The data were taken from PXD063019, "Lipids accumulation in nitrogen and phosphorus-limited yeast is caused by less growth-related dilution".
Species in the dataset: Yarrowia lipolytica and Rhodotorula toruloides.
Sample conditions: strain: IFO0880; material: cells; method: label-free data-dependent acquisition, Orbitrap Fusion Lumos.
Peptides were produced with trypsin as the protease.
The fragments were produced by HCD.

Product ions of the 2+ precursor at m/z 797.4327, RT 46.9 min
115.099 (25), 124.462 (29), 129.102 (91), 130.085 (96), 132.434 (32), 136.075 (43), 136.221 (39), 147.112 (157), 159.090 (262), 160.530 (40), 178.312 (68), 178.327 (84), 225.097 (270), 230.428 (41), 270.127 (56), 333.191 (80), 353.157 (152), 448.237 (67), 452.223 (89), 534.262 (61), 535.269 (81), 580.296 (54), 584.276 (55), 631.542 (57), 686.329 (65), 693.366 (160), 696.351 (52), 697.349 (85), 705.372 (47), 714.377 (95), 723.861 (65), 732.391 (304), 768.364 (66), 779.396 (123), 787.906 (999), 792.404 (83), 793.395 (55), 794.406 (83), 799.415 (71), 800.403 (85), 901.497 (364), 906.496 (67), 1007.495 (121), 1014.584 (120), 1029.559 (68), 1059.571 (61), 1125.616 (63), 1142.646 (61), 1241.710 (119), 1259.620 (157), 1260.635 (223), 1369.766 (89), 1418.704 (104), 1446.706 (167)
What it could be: {"SHQVQLPVGETSLAK": "99%"}
Modified residues: none
Elemental formula: C69H116N20O23
Neutral mass: 1592.851 Da
Residues the ladder does not order: S1-H2, P7-V8, G9-A14
Fragment annotation: 129.10 is y(1)-H2O+, 130.09 is y(1)-NH3+, 147.11 is y(1)+, 225.10 is b(2)+, 353.16 is b(3)+, 452.22 is b(4)+, 580.30 is b(11)-NH3++, 693.37 is b(6)+, 705.37 is y(7)+, 901.50 is y(9)+, 1014.58 is y(10)+, 1125.62 is y(11)-NH3+, 1142.65 is y(11)+, 1241.71 is y(12)+, 1369.77 is y(13)+